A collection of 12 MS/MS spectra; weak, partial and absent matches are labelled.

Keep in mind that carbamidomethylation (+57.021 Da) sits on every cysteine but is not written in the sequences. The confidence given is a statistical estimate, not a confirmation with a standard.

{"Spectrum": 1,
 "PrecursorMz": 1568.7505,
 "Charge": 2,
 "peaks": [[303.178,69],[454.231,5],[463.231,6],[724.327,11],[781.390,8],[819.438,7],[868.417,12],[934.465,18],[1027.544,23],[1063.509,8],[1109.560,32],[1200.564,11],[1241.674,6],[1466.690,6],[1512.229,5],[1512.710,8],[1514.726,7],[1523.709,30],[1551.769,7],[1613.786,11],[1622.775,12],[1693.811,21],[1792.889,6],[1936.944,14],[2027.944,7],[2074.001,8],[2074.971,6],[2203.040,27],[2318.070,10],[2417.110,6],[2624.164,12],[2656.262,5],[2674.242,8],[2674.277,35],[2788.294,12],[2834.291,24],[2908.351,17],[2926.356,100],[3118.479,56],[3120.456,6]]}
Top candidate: LPHDGSIVDEHGSVAVGGNADQISSYLDQR (0.99)
Modified residues: none
Chemical formula: C132H206N40O49
Protein's organism: Streptomyces rimosus
Identified fragments:
y2 303.178
b4 463.231
y6 781.390
b8 819.438
y7 868.417
b9 934.465
b10 1063.509
y9 1109.560
b11 1200.564
y13 1466.690
b15 1514.726
y14 1523.709
b16 1613.786
y15 1622.775
y16 1693.811
y17 1792.889
y19 1936.944
b21 2027.944
y20 2074.001
y21 2203.040
y22 2318.070
y26-H2O 2656.262
y26 2674.277
y28-H2O 2908.351
y28 2926.356

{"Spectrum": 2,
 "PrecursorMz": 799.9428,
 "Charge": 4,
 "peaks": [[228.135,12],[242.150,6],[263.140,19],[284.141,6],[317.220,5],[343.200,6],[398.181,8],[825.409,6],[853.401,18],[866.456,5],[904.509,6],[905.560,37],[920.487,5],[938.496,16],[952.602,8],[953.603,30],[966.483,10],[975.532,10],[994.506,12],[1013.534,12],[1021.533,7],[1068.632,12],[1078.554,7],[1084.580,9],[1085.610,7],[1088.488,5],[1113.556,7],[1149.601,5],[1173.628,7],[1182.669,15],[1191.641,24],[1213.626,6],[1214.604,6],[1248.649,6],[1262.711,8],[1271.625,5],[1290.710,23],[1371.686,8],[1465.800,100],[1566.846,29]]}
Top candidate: IGTSTVLHEPVGVVGAITPWNYPLHQIVAK (0.90)
Modified residues: none
Chemical formula: C149H234N38O40
Protein's organism: Streptomyces rimosus
Identified fragments:
internal VGA 228.135
internal QI 242.150
internal PW 284.141
y3 317.220
internal GAIT 343.200
internal PWN 398.181
y8 905.560
b9-H2O 920.487
b9 938.496
y9 1068.632
b12-H2O 1173.628
y10 1182.669
b12 1191.641
a13 1262.711
b13 1290.710
y12 1465.800
y13 1566.846

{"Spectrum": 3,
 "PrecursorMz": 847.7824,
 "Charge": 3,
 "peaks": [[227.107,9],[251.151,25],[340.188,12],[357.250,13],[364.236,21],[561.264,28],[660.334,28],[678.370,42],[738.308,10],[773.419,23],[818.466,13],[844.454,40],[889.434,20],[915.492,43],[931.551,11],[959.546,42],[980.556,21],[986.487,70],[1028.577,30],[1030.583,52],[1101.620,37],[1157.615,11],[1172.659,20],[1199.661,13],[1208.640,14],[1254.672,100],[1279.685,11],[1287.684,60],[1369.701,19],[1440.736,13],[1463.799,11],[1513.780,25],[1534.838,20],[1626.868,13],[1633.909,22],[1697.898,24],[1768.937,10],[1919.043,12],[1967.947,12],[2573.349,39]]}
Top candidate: SRPLSHPALAAADPELAALVGAEER (0.99)
Modified residues: none
Chemical formula: C110H181N33O36
Protein's organism: Streptomyces rimosus
Identified fragments:
internal PEL 340.188
y5 561.264
y6 660.334
b6 678.370
y7 773.419
y8 844.454
y9 915.492
a9 931.551
b9 959.546
y10 1028.577
b10 1030.583
b11 1101.620
y11 1157.615
b12 1172.659
y12 1254.672
b13 1287.684
y13 1369.701
y14 1440.736
b15 1513.780
b16 1626.868
b17 1697.898
b18 1768.937

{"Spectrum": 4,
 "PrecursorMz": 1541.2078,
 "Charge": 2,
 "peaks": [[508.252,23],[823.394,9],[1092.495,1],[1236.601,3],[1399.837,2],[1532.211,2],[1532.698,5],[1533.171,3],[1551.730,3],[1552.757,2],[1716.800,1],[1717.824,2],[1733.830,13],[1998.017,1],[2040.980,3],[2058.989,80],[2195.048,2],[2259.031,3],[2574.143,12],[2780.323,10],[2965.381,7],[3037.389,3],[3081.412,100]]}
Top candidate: DADFTTLSGDPVEPAYGPRPGDTVDGFER (0.60)
Identified fragments:
y4 508.252
y7 823.394
y10 1092.495
precursor-H2O++ 1532.211
precursor-NH3++ 1532.698
y16-NH3 1716.800
y16 1733.830
y19-H2O 2040.980
y19 2058.989
b22 2259.031
b25 2574.143
y26 2780.323
precursor 3081.412

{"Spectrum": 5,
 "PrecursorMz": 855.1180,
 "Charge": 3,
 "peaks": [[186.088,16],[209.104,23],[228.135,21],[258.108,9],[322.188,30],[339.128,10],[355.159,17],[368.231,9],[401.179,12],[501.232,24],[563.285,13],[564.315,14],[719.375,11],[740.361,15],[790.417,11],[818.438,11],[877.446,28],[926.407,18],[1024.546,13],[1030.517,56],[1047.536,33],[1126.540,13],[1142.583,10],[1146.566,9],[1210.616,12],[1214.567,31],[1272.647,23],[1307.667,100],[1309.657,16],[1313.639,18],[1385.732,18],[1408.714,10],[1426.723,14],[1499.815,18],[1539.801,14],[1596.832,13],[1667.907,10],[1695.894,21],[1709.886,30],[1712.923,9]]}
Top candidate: VQLTEEDGRDAVLLGVKPAAPAGEQ (0.90)
Modified residues: none
Chemical formula: C110H183N31O39
Protein's organism: Streptomyces rimosus
Identified fragments:
b2 228.135
y2-H2O 258.108
internal KPAA 368.231
y5 501.232
y8 740.361
y11 1024.546
b11 1214.567
b12 1313.639
b13-H2O 1408.714
b13 1426.723
b14 1539.801
b15 1596.832
a16 1667.907
b16 1695.894

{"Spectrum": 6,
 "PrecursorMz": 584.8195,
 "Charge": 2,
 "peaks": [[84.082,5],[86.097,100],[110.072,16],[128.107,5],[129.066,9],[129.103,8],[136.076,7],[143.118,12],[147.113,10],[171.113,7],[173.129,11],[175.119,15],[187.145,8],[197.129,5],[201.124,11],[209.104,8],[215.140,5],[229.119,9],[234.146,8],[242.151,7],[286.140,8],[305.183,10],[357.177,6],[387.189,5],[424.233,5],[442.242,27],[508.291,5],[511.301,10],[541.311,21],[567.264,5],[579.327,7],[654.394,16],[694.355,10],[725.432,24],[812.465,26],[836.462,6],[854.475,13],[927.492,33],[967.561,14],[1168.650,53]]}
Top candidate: AGLDSAIVHASK (0.99)
Modified residues: none
Chemical formula: C50H85N15O17
Protein's organism: Streptomyces rimosus
Identified fragments:
imm(K-NH3) 84.082
imm(L/I) 86.097
imm(H) 110.072
b2 129.066
y1-H2O 129.103
internal GL-CO 143.118
y1 147.113
internal GL 171.113
internal LD-CO 201.124
internal HA 209.104
internal LD 229.119
y2 234.146
b3 242.151
internal GLD 286.140
y3 305.183
b4 357.177
internal LDSA 387.189
y4-H2O 424.233
y4 442.242
y5 541.311
y6 654.394
y7 725.432
y8 812.465
y9 927.492

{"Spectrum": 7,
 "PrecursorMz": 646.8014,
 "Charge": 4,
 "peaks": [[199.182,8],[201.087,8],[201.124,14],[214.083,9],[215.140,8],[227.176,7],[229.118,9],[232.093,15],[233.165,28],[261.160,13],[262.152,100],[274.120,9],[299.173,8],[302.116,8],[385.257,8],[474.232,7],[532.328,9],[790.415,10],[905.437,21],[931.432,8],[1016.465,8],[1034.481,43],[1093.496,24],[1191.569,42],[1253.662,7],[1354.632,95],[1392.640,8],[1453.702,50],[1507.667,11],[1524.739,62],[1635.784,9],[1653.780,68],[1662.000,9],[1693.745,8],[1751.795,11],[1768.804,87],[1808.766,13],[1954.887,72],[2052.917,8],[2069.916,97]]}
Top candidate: AVSGSIDWDEAVYGYHFGRPDSR (0.90)
Modified residues: none
Chemical formula: C115H162N32O37
Protein's organism: Streptomyces rimosus
Identified fragments:
internal EA 201.087
internal SI 201.124
internal SGS-H2O 214.083
internal ID 229.118
internal SGS 232.093
y2 262.152
internal DW-CO 274.120
internal DW 302.116
y4 474.232
y10 1191.569
y11 1354.632
y12 1453.702
y13 1524.739
y14-H2O 1635.784
y14 1653.780
y15-NH3 1751.795
y15 1768.804
y17 2069.916

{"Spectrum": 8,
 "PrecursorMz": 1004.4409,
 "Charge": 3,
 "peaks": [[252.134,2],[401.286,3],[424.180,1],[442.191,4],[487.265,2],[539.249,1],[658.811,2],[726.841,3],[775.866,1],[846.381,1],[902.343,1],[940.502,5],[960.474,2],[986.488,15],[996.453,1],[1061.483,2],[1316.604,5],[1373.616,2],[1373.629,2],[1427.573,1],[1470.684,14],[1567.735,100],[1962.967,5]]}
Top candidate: TAEANDNGETPGTGEPPGPGTGSATEEGGTRP (0.90)
Modified residues: none
Chemical formula: C120H187N37O54
Protein's organism: Streptomyces rimosus
Identified fragments:
internal PPG 252.134
internal PGTGE 442.191
y5 487.265
internal PGTGEP 539.249
y14++ 658.811
y16-H2O++ 726.841
y17-NH3++ 775.866
y8 846.381
b9 902.343
y22-NH3++ 996.453
y11 1061.483
y14 1316.604
y15 1373.629
b15-NH3 1427.573
y16 1470.684
y17 1567.735

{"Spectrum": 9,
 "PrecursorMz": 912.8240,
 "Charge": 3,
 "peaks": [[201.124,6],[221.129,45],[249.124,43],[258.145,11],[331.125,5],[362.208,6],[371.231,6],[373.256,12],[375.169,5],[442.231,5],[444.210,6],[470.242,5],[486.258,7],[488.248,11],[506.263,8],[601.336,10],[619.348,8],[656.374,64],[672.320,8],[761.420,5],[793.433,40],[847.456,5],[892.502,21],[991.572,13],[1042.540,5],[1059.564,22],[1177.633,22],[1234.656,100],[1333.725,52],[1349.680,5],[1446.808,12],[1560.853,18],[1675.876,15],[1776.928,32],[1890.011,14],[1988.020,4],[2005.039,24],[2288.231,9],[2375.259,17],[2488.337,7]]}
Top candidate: TFISGLLDITDNLVGGEVVHPADVVR (0.99)
Modified residues: none
Chemical formula: C122H198N32O39
Protein's organism: Streptomyces rimosus
Identified fragments:
internal IS 201.124
a2 221.129
b2 249.124
internal ISG 258.145
internal TDN 331.125
b3 362.208
internal ISGL 371.231
y3 373.256
internal DNLV 442.231
internal ITDN 444.210
b5-H2O 488.248
b5 506.263
b6-H2O 601.336
b6 619.348
y6 656.374
y7 793.433
b8 847.456
y8 892.502
y9 991.572
y20++ 1059.564
y11 1177.633
y12 1234.656
y13 1333.725
y14 1446.808
y15 1560.853
y16 1675.876
y17 1776.928
y18 1890.011
y19-NH3 1988.020
y19 2005.039
y22 2288.231
y23 2375.259
y24 2488.337

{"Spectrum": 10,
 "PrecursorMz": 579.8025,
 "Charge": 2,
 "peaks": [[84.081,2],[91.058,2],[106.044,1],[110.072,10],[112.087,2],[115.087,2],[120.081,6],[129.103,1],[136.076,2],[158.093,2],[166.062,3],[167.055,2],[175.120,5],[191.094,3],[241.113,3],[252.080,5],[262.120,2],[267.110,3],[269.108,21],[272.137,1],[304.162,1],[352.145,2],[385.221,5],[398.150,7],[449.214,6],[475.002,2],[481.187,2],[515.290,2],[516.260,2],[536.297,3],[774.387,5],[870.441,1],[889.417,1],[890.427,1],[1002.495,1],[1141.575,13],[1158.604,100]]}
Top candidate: RLDGAASGAAGGR (0.90)
Modified residues: none
Chemical formula: C45H79N19O17
Protein's organism: Streptomyces rimosus
Identified fragments:
imm(R-NH3) 112.087
y1-NH3 158.093
y1 175.120
y3-NH3 272.137
b3 385.221
y10 774.387
b10 870.441
y11 889.417
y12 1002.495
precursor 1158.604

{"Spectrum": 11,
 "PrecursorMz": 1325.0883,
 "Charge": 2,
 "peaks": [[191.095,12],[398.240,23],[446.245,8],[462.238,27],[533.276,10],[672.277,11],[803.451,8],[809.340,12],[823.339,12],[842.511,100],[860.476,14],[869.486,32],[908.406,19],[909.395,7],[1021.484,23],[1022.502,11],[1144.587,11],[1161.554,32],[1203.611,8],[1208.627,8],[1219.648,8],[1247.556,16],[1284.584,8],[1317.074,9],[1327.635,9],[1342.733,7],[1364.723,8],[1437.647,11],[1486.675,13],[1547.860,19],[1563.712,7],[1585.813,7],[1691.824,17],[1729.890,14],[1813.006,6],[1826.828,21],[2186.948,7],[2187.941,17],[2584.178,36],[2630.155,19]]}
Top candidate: YDAANHHVISNASCTTNCVAPM[+15.9949]AK at M+1 (0.90)
Modified residues: oxidation on M22
Chemical formula: C108H170N34O38S3
Identified fragments:
y4-CH4SO 398.240
y4 462.238
y5 533.276
b6 672.277
b7 809.340
b8 908.406
b9 1021.484
b20 2186.948
b20 13C 2187.941

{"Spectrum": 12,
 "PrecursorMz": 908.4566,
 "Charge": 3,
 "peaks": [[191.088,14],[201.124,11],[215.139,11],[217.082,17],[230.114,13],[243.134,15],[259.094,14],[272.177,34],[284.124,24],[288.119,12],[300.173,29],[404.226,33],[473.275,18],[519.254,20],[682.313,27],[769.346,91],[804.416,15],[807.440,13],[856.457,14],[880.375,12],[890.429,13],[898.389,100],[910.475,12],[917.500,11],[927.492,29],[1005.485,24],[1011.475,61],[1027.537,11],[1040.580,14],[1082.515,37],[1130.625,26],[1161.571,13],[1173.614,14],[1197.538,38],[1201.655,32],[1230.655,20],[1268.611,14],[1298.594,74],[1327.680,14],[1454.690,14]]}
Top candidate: WLLSELNALTQGVTDALESYDTQR (0.99)
Modified residues: none
Chemical formula: C119H187N31O42
Protein's organism: Streptomyces rimosus
Identified fragments:
internal LS 201.124
internal LT 215.139
internal SE 217.082
internal TQ 230.114
internal EL 243.134
a2 272.177
internal TDA 288.119
b2 300.173
y3 404.226
y4 519.254
y5 682.313
y6 769.346
b7 856.457
y7-H2O 880.375
y16-NH3++ 890.429
y7 898.389
b8-NH3 910.475
b8 927.492
y8 1011.475
b9 1040.580
y9 1082.515
y10 1197.538
y11 1298.594
y13 1454.690

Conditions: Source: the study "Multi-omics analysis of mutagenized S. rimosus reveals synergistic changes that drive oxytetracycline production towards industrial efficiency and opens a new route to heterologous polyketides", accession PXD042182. The sample comes from Streptomyces rimosus subsp. rimosus. Digestion protease: trypsin. Spectrometer: Q Exactive HF. These are deconvoluted peaks, so an ion of higher charge, the precursor included, can appear at its 1+ m/z.